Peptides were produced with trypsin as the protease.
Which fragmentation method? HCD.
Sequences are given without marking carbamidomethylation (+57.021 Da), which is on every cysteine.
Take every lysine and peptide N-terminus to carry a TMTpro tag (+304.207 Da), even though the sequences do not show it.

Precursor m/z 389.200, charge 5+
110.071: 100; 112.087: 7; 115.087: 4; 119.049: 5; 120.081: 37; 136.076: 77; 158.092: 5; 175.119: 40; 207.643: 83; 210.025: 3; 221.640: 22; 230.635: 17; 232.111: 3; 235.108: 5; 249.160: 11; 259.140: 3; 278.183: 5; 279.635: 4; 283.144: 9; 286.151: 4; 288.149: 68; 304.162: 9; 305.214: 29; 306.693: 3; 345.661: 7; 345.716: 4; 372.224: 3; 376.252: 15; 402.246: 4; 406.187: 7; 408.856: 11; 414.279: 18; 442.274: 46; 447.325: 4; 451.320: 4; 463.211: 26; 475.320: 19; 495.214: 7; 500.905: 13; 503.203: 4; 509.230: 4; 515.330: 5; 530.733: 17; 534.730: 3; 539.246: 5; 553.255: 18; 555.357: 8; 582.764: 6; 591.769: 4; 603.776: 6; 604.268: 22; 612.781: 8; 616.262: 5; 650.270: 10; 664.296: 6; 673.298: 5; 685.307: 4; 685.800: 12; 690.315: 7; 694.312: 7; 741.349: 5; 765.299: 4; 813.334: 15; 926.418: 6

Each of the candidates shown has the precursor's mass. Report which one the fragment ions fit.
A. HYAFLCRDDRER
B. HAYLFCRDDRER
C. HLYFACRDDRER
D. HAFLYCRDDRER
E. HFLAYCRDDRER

Option C, HLYFACRDDRER. Matching the b and y ions to the spectrum gives 9 for A, 9 for B, 16 for C, 9 for D and 9 for E.

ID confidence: 0.99
Peak assignments: 110.071 (Imm-H), 112.087 (Imm-R-NH3), 120.081 (Imm-F), 136.076 (Imm-Y), 158.092 (y1-NH3+), 175.119 (y1+), 221.640 (b1++), 230.635 (y3++), 278.183 (b2++), 279.635 (y4-NH3++), 286.151 (y2-H2O+), 288.149 (y4++), 304.162 (y2+), 305.214 (whole tag), 345.661 (y5++), 408.856 (y9+++), 414.279 (a1+), 442.274 (b1+), 463.211 (y10+++), 495.214 (y7-NH3++), 500.905 (y11+++), 503.203 (int ACRD), 530.733 (y8-NH3++), 539.246 (y8++), 555.357 (b2+), 603.776 (y9-H2O++), 604.268 (y9-NH3++), 612.781 (y9++), 685.307 (y10-H2O++), 685.800 (y10-NH3++), 690.315 (y5+), 694.312 (y10++)